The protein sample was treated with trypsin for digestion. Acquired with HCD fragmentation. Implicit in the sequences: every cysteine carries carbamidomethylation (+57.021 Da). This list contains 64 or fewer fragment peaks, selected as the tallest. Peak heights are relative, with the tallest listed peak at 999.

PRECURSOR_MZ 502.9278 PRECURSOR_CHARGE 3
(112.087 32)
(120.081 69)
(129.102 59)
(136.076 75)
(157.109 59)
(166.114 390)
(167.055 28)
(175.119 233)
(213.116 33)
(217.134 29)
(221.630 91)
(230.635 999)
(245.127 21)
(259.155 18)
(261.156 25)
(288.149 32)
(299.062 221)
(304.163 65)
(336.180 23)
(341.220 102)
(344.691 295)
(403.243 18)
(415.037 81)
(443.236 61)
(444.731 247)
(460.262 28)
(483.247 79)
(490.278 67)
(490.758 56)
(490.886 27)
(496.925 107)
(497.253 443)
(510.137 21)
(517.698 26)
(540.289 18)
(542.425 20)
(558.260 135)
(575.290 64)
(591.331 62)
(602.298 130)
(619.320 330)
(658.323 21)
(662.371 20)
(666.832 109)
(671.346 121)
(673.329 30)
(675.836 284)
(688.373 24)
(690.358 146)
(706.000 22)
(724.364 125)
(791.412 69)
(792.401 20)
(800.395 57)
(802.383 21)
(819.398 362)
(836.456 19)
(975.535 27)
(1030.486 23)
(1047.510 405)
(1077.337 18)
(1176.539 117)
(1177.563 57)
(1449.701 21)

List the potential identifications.
* RFVSEAELDERR 99%

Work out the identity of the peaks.
y3++ 230.635, p-NH3+++ 497.253, b9 1047.510, y2++ 166.114, b7 819.398, b5 619.320, y5++ 344.691, y11++ 675.836, y7++ 444.731, y1 175.119, b6 690.358, y4-NH3 558.260, y10++ 602.298, y5-NH3 671.346, b11++ 666.832, p-H2O+++ 496.925, y3-H2O++ 221.630, imm(F) 120.081, b4 490.278, y4 575.290, y3-NH3 443.236, y1-H2O 157.109, y6-NH3 800.395, imm(R-NH3) 112.087, y4++ 288.149, b6-NH3 673.329, y3 460.262, y5 688.373, y5-NH3++ 336.180, b9-NH3 1030.486, b11-NH3++ 658.323, b3 403.243

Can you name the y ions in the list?
y1, y2, y3, y4, y5, y7, y10 and y11.

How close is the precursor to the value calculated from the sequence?
Against the calculated m/z of 502.9268, the error is +1.9 ppm.

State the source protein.
PSME3-interacting protein (PSME3IP1, Q9GZU8), residues 14 to 25.

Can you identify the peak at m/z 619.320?
The ion b5 gives the peak at m/z 619.320; it corresponds to the first 5 residues (RFVSE), charge 1+.